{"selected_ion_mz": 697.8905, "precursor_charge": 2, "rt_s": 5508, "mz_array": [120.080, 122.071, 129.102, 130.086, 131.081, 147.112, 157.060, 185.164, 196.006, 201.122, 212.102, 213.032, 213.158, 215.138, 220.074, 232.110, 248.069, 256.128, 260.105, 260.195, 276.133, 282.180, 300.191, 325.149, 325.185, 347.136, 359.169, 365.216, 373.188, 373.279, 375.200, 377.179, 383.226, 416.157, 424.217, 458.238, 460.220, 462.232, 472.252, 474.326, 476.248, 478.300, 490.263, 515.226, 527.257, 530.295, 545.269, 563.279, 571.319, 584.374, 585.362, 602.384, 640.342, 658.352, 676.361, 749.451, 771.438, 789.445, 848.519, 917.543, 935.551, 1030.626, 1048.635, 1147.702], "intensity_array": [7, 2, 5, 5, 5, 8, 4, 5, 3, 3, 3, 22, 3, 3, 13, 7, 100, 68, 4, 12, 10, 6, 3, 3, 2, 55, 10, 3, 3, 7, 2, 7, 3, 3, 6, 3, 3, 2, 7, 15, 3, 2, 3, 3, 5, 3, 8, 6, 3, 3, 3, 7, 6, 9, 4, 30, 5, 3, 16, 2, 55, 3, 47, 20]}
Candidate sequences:
1) SC[Carbamidomethyl]VLSVFQTILK - 99%
Modified residues: carbamidomethylation on C2
Theoretical neutral mass: 1393.7639 Da
Precursor mass error: +1.8 ppm
Share of listed intensity explained: 72%
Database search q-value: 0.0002
From protein: Dolichyl-diphosphooligosaccharide--protein glycosyltransferase subunit STT3 (STT3, P39007)
Position in protein: 6-17
Organism: Saccharomyces cerevisiae
Observed mass: 1393.766 Da
Labelled peaks: 120.08 is Imm-F, 129.10 is y(1)-H2O, 130.09 is y(1)-NH3, 147.11 is y(1), 185.16 is int VL-CO, 201.12 is int LS, 213.16 is int VL, 215.14 is int TI, 220.07 is a(2), 232.11 is int C[Carbamidomethyl]V-CO, 248.07 is b(2), 260.11 is int C[Carbamidomethyl]V, 260.20 is y(2), 276.13 is int FQ, 282.18 is int VLS-H2O, 300.19 is int VLS, 347.14 is b(3), 359.17 is int FQT-H2O, 373.19 is int C[Carbamidomethyl]VL, 373.28 is y(3), 375.20 is int VFQ, 377.18 is int FQT, 460.22 is b(4), 462.23 is int SVFQ, 474.33 is y(4), 476.25 is int VFQT, 490.26 is int FQTI, 584.37 is y(5)-H2O, 585.36 is y(5)-NH3, 602.38 is y(5), 749.45 is y(6), 848.52 is y(7), 917.54 is y(8)-H2O, 935.55 is y(8), 1030.63 is y(9)-H2O, 1048.64 is y(9), 1147.70 is y(10)

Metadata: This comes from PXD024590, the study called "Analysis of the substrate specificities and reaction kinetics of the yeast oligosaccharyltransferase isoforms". The biological source of the sample is Saccharomyces cerevisiae. Sample details: strain: BY4742 derivative; material: purified oligosaccharyltransferase complex; genotype: OST3 complex only (ost6 deletion, OST3 overexpression, OST4-1D4 tag); extract: tryptic peptides, EndoH deglycosylated. Protease: trypsin. These are HCD spectra acquired on Q Exactive.